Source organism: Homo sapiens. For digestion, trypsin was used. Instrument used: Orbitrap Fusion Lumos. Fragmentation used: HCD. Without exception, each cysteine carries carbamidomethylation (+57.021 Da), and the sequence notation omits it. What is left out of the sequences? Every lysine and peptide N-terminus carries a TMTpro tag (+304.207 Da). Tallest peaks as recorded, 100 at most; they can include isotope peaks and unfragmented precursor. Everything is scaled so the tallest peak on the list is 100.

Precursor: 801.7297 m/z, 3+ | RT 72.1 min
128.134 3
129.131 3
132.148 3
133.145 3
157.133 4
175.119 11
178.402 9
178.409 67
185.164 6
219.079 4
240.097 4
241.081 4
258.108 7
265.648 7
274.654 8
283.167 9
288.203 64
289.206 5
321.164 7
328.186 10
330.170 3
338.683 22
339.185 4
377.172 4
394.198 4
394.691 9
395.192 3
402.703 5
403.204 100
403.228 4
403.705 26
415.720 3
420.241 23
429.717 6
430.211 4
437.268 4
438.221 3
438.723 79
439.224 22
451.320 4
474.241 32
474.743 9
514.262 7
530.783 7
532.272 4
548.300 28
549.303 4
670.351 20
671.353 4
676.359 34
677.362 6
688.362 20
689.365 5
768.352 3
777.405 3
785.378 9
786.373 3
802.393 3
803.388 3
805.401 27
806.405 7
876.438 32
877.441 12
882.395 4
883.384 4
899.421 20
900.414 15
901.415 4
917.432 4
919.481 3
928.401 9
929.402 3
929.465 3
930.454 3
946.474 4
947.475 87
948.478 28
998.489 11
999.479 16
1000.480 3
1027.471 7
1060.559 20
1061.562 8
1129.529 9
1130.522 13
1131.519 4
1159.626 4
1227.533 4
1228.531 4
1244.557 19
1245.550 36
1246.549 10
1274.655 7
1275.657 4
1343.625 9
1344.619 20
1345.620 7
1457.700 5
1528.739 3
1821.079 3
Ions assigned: 128.134 is reporter; 129.131 is reporter; 132.148 is reporter; 133.145 is reporter; 175.119 is y1; 240.097 is QE-H2O internal; 258.108 is QE internal; 288.203 is y2; 289.206 is y2 M+1; 328.186 is LVD internal; 403.228 is y3; 420.241 is b1; 514.262 is y4-H2O; 532.272 is y4; 548.300 is b2; 549.303 is b2 M+1; 670.351 is y6-H2O; 671.353 is y6-H2O M+1; 676.359 is b3; 677.362 is b3 M+1; 688.362 is y6; 689.365 is y6 M+1; 768.352 is y7-NH3; 777.405 is a4; 785.378 is y7; 805.401 is b4; 806.405 is b4 M+1; 876.438 is b5; 877.441 is b5 M+1; 882.395 is y8-NH3; 899.421 is y8; 919.481 is a6; 929.465 is b6-H2O; 930.454 is b6-NH3; 947.475 is b6; 948.478 is b6 M+1; 998.489 is y9; 1060.559 is b7; 1061.562 is b7 M+1; 1129.529 is y10; 1159.626 is b8; 1227.533 is y11-NH3; 1228.531 is y11-NH3 M+1; 1244.557 is y11; 1274.655 is b9; 1275.657 is b9 M+1; 1343.625 is y12
Sequences that fit:
#1 DQQEAALVDMVND[Dehydrated]GVEDLR | 85%
PTMs: dehydration on D13 | Elemental formula: C94[13C]7H164N26[15N]2O37S | Monoisotopic mass: 2402.1708 Da | Mass error: -1.5 ppm | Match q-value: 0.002 | Protein match: Glutathione S-transferase P (GSTP1, P09211) | Protein positions: 83-101 | Precursor neutral mass: 2402.167 Da | Order taken from the database: G14-V15